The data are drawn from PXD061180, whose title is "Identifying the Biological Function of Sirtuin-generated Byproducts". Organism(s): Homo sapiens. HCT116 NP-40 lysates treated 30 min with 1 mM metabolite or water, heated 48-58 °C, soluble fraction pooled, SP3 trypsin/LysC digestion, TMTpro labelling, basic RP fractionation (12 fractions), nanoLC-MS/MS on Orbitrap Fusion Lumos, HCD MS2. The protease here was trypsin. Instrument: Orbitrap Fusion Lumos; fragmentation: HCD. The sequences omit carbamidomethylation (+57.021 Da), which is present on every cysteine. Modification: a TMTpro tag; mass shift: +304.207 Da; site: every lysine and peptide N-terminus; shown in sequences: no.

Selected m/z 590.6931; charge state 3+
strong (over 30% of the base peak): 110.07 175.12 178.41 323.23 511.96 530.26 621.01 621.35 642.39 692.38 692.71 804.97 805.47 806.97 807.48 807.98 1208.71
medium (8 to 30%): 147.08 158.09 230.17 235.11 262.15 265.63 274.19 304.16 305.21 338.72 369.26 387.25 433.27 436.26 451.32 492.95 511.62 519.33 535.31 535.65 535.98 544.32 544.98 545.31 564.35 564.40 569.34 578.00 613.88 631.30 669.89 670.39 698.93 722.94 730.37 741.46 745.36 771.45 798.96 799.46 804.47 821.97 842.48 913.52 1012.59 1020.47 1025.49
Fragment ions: 158.09 y1-NH3 | 175.12 y1 | 305.21 tag ion | 544.32 y5 | 564.35 b9^2 | 613.88 b10^2 | 642.39 b11^2 | 698.93 b12^2 | 741.46 b4-NH3 | 771.45 y8 | 842.48 y9 | 913.52 y10 | 1012.59 y11 | 1208.71 y13
Proposed peptides:
- TRPVVAAGAVGLAQR: secure, 99%
Precursor error: -1.2 ppm
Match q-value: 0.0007
From protein: Medium-chain specific acyl-CoA dehydrogenase, mitochondrial (ACADM, P11310)
Position in protein: 280-294
Taxon: Homo sapiens